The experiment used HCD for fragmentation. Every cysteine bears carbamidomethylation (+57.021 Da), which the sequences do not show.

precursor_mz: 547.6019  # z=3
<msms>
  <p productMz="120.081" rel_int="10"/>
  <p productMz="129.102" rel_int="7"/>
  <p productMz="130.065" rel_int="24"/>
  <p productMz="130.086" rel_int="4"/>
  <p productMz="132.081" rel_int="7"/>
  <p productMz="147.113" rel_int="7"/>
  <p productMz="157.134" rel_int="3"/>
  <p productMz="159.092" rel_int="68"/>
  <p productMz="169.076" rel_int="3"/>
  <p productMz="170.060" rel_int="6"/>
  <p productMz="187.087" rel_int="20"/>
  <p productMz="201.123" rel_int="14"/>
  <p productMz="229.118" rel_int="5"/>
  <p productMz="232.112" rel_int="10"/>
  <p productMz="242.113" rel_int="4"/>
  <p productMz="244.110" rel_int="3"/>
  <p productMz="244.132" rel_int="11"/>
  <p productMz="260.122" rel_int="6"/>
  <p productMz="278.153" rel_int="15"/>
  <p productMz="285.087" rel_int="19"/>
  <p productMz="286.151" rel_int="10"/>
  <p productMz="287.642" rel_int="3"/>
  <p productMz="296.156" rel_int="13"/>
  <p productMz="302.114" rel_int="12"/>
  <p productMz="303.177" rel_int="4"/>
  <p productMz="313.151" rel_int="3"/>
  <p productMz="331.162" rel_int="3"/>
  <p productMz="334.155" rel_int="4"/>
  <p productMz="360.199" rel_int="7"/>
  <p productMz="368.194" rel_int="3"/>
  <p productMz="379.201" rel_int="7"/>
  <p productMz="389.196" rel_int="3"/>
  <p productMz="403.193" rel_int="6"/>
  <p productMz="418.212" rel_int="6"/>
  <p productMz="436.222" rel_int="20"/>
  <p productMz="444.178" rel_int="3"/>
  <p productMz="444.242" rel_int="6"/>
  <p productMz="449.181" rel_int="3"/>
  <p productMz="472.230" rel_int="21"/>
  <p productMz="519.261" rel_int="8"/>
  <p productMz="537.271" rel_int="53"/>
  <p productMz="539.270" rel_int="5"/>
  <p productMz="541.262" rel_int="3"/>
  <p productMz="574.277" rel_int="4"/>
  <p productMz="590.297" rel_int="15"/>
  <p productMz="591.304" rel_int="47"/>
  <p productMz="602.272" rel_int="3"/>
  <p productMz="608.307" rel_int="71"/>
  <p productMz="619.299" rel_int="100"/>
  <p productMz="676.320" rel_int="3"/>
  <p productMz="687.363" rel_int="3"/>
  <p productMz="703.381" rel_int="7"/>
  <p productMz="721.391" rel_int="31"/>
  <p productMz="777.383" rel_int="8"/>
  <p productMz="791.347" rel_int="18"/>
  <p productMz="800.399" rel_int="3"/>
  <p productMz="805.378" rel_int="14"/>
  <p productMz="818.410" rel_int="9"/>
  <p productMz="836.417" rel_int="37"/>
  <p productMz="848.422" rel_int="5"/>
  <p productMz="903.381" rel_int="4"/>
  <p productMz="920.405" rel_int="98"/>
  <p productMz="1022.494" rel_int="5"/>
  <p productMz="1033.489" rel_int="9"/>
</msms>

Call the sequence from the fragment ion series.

Precursor m/z 547.6019 at 3+ works out to 1639.784 Da neutral mass.

y series (read from the C-terminus; start 19.018, water plus a proton):
y1 147.113: +128.095 = K
y2 278.153: +131.040 = M
y3 379.201: +101.048 = T
y4 436.222: +57.021 = G
y5 537.271: +101.049 = T
y6 608.307: +71.036 = A
y7 721.391: +113.084 = L/I
y8 836.417: +115.026 = D
y9 1022.494: +186.077 = W
MH+ minus the last y ion: 618.30 = an unassigned stretch

b series, read from the N-terminus, starting from a proton (1.007):
b2 286.151: +285.144 = maybe E + R, or V + W; order not shown
b3 472.230: +186.079 = W
b4 619.299: +147.069 = F
b5 805.378: +186.079 = W
b6 920.405: +115.027 = D
b7 1033.489: +113.084 = L/I

From these steps alone: <285.144>WFWDLATGTMK. Each L may be isoleucine.

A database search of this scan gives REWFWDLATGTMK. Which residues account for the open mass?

285.144: RE, 285.144 by calculation
The whole peptide comes to 1639.782 Da, against 1639.784 measured.

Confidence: 99%
Ions assigned:
- y1, 147.11
- y2, 278.15
- y3, 379.20
- y4, 436.22
- y5, 537.27
- y6, 608.31
- y7, 721.39
- y8, 836.42
- y9, 1022.49
- b2, 286.15
- b3, 472.23
- b4, 619.30
- b5, 805.38
- b5^2, 403.19
- b6, 920.41
- b7, 1033.49
- y1-18, 129.10
- y1-17, 130.09
- y4-18, 418.21
- y5-18, 519.26
- y6-18, 590.30
- y7-18, 703.38
- y8-18, 818.41
- b4-17, 602.27
- b6-17, 903.38
- a4, 591.30
- a5, 777.38
- int DL-28, 201.12
- int DL, 229.12
- int WD, 302.11
- int ATGT, 331.16
- int WF, 334.16
- int FWD, 449.18
- immonium F, 120.08
- immonium W, 159.09